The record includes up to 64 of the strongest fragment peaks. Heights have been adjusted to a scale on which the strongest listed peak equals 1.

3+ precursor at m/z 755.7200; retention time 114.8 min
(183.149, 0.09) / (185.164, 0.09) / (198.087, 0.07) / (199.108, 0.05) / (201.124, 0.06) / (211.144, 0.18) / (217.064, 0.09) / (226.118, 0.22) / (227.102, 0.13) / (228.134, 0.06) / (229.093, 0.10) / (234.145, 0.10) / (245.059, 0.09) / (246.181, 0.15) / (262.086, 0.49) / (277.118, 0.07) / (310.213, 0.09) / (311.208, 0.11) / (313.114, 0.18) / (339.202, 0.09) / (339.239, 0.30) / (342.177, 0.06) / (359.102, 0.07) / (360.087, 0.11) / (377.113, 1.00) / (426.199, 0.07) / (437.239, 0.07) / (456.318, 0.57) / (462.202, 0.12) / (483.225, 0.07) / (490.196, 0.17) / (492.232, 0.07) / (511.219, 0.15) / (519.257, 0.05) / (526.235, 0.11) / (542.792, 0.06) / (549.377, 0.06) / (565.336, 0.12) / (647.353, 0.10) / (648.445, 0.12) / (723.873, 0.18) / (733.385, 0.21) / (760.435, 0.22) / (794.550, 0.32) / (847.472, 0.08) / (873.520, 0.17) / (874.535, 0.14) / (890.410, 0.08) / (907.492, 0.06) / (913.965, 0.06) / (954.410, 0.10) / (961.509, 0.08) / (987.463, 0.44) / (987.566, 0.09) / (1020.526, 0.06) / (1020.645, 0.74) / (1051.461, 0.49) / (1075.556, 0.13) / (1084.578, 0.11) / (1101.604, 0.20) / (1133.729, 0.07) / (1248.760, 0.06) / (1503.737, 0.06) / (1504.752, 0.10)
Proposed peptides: {"KIGQGYLINNLPSEM[+15.9949]VEESK": "90%"}
Chemical formula: C98H161N25O34S; Theoretical neutral mass: 2264.1358 Da; Precursor mass error: +1.0 ppm; Share of listed intensity explained: 23%; Cleavages seen: 9 of 19; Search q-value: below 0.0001; Source protein: Bacteriochlorophyll synthase, 23 kDa subunit (bchJ, H2VFJ8); Position in protein: 35-54; Protein's organism: Chlorobaculum tepidum; Measured neutral mass: 2264.138 Da
Annotation: 234.145: y2 | 492.232: y4 | 526.235: y9(2+) | 542.792: b10-NH3(2+) | 647.353: b6 | 760.435: b7 | 873.520: b8 | 890.410: y8-CH4SO | 954.410: y8 | 987.463: y9-CH4SO | 987.566: b9 | 1051.461: y9 | 1084.578: b10-NH3 | 1101.604: b10

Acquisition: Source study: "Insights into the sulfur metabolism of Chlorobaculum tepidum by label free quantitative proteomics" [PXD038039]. The biological material was derived from Chlorobaculum tepidum TLS. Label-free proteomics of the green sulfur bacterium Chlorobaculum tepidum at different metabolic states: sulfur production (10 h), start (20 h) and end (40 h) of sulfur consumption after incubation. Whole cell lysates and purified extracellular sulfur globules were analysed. Recorded for this sample: material: whole cell lysate; time: 20 hours post incubation. Digestion of the proteins employed trypsin. Fragmentation: HCD.